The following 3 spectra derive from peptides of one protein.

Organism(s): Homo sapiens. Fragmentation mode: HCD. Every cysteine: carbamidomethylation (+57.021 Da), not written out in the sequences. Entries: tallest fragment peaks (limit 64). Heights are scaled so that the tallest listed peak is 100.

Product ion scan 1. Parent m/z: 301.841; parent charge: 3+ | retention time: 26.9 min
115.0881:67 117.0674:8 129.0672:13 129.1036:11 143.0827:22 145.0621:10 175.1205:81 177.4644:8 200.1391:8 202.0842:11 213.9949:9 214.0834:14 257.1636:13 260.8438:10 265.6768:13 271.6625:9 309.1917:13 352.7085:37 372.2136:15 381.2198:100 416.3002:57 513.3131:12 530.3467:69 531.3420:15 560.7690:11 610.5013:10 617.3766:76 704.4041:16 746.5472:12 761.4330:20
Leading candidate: AAGSSNLKR [secure]
Annotation: 115.0881 -> a2, 117.0674 -> internal GS-CO, 129.0672 -> internal AG, 143.0827 -> b2, 145.0621 -> internal GS, 175.1205 -> y1, 200.1391 -> y3-NH3++, 202.0842 -> internal SN, 257.1636 -> y4-NH3++, 265.6768 -> y4++, 309.1917 -> y5++, 352.7085 -> y6++, 372.2136 -> y7-H2O++, 381.2198 -> y7++, 416.3002 -> y3, 513.3131 -> y4-NH3, 530.3467 -> y4, 617.3766 -> y5, 704.4041 -> y6, 761.4330 -> y7

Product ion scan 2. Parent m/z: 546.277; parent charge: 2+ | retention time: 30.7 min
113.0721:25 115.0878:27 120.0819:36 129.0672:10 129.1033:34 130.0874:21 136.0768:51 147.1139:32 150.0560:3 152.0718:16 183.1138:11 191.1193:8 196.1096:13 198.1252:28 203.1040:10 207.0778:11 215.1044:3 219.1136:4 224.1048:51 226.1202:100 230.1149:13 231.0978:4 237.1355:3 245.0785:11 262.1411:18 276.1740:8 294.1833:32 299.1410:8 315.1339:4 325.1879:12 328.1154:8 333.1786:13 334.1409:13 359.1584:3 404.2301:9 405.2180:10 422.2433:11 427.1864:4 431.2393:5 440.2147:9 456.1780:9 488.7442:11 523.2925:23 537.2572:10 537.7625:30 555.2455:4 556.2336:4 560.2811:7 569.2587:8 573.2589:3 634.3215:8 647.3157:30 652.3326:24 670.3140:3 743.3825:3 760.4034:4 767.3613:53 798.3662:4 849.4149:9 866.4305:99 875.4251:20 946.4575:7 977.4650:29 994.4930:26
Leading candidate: PQVDETQFK [secure]
Annotation: 120.0819 -> imm F, 129.1033 -> y1-H2O, 130.0874 -> y1-NH3, 147.1139 -> y1, 198.1252 -> a2, 203.1040 -> internal ET-CO, 215.1044 -> internal VD, 226.1202 -> b2, 230.1149 -> internal TQ, 231.0978 -> internal ET, 245.0785 -> internal DE, 276.1740 -> y2-H2O, 294.1833 -> y2, 325.1879 -> b3, 359.1584 -> internal ETQ, 404.2301 -> y3-H2O, 405.2180 -> y3-NH3, 422.2433 -> y3, 440.2147 -> b4, 488.7442 -> y8-H2O++, 523.2925 -> y4, 537.7625 -> precursor-NH3++, 569.2587 -> b5, 634.3215 -> y5-H2O, 652.3326 -> y5, 670.3140 -> b6, 767.3613 -> y6, 798.3662 -> b7, 849.4149 -> y7-NH3, 866.4305 -> y7, 977.4650 -> y8-NH3, 994.4930 -> y8

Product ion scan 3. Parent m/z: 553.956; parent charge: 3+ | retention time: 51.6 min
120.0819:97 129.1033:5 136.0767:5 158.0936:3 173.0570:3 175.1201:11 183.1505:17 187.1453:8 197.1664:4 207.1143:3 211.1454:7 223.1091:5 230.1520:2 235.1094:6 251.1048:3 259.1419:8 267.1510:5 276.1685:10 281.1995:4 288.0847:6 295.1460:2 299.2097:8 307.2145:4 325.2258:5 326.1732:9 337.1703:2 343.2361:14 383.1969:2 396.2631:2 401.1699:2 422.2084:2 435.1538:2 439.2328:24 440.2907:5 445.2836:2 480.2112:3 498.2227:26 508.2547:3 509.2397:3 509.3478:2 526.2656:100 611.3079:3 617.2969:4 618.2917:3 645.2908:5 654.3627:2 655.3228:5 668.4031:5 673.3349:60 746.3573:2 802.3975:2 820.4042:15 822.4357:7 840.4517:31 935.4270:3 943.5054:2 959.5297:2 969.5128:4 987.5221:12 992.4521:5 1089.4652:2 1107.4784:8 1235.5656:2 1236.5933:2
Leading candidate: KTIPIDGDFFSYTR [secure]
Annotation: 120.0819 -> imm F, 136.0767 -> imm Y, 158.0936 -> y1-NH3, 173.0570 -> internal DG, 175.1201 -> y1, 183.1505 -> internal IP-CO, 207.1143 -> internal FS-CO, 211.1454 -> internal IP, 223.1091 -> internal SY-CO, 230.1520 -> b2, 235.1094 -> internal FS, 251.1048 -> internal SY, 259.1419 -> y2-NH3, 267.1510 -> internal FF-CO, 276.1685 -> y2, 288.0847 -> internal DGD, 295.1460 -> internal FF, 325.2258 -> b3-H2O, 326.1732 -> internal PID, 337.1703 -> y5++, 343.2361 -> b3, 383.1969 -> internal PIDG, 401.1699 -> internal IDGD, 422.2084 -> y3-NH3, 435.1538 -> internal DGDF, 439.2328 -> y3, 440.2907 -> b4, 498.2227 -> internal PIDGD, 508.2547 -> y4-H2O, 509.2397 -> y4-NH3, 526.2656 -> y4, 645.2908 -> internal PIDGDF, 655.3228 -> y5-H2O, 668.4031 -> b6, 673.3349 -> y5, 802.3975 -> y6-H2O, 820.4042 -> y6, 822.4357 -> b8-H2O, 840.4517 -> b8, 935.4270 -> y7, 959.5297 -> a9, 969.5128 -> b9-H2O, 987.5221 -> b9, 992.4521 -> y8, 1089.4652 -> y9-H2O, 1107.4784 -> y9

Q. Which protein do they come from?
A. Aldehyde dehydrogenase, mitochondrial (ALDH2, P05091).

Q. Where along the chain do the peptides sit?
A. KTIPIDGDFFSYTR (159-172), AAGSSNLKR (273-281), PQVDETQFK (360-368).

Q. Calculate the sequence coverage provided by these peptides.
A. They cover 6% of the protein, 32 of its 517 residues.